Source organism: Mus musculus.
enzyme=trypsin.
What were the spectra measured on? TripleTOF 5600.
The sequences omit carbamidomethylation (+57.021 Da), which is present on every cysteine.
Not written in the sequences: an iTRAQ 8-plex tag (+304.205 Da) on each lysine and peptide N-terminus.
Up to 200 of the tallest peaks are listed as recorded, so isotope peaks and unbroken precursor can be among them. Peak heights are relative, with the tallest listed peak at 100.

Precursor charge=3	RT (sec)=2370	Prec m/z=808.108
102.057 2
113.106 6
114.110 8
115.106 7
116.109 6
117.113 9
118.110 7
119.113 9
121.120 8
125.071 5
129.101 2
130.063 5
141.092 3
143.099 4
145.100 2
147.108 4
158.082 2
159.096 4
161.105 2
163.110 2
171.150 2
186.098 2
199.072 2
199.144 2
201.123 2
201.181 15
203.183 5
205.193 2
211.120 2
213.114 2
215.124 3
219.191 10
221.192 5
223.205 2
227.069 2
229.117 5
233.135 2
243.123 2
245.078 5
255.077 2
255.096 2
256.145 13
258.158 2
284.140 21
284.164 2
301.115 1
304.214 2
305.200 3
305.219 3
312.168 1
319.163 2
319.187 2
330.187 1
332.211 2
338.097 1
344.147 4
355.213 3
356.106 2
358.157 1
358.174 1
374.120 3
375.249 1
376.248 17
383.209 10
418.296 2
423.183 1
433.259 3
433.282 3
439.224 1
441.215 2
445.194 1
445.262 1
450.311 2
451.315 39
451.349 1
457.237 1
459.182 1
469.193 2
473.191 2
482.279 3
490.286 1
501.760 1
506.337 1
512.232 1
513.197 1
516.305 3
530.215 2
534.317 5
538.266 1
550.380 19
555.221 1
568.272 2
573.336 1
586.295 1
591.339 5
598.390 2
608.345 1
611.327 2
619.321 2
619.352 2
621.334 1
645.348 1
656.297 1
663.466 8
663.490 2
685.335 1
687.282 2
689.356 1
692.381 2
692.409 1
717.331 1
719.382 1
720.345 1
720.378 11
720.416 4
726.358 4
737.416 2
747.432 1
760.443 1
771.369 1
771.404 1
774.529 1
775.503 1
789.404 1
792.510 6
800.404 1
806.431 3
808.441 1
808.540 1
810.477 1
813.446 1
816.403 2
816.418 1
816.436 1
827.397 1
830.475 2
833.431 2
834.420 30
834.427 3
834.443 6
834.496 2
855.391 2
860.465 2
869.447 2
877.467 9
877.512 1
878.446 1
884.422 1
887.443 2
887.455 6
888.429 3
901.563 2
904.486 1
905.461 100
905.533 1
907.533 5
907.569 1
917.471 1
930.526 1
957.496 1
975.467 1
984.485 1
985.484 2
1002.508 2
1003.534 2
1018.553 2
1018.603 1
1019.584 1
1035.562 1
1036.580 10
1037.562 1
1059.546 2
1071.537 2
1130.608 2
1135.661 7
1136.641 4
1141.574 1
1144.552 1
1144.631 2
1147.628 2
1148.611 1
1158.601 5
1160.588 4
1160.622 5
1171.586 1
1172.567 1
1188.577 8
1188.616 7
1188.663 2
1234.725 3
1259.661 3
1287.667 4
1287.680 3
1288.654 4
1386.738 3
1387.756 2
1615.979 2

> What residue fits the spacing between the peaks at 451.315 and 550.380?
Gap 99.065: valine (V), residue mass 99.068.

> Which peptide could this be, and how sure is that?
AGTGENAPWVVEDELVK
Posterior probability: 0.99

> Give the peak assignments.
113.11: reporter ion
114.11: reporter ion
115.11: reporter ion
116.11: reporter ion
117.11: reporter ion
118.11: reporter ion
119.11: reporter ion
121.12: reporter ion
171.15: VV-CO internal
199.14: VV internal
201.12: VE-CO internal
229.12: VE internal
245.08: ED internal
256.15: PW-CO internal
284.14: PW internal
301.12: GEN internal
344.15: VED internal
356.11: EDE-H2O internal
358.16: DEL internal
374.12: EDE internal
376.25: b1
383.21: PWV internal
445.26: y5-H2O²⁺
451.32: y1
516.31: b3-H2O
534.32: b3
550.38: y2
573.34: b4-H2O
591.34: b4
663.47: y3
692.38: a5
720.38: b5
792.51: y4
806.43: a6
816.40: b6-H2O
834.43: b6
877.47: a7
887.46: b7-H2O
888.43: b7-NH3
905.46: b7
907.53: y5
984.49: b8-H2O
985.48: b8-NH3
1002.51: b8
1018.55: y6-H2O
1036.58: y6
1135.66: y7
1171.59: b9-NH3
1188.58: b9
1234.73: y8
1259.66: a10
1287.67: b10
1386.74: b11

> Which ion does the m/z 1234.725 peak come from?
m/z 1234.725 is y8: the last 8 residues (VVEDELVK), charge 1+.

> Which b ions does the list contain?
b1, b3, b4, b5, b6, b7, b8, b9, b10 and b11.

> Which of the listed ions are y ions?
y1, y2, y3, y4, y5, y6, y7 and y8.

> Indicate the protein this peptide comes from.
Tyrosine-protein kinase BAZ1B (Baz1b, Q9Z277), residues 264 to 280.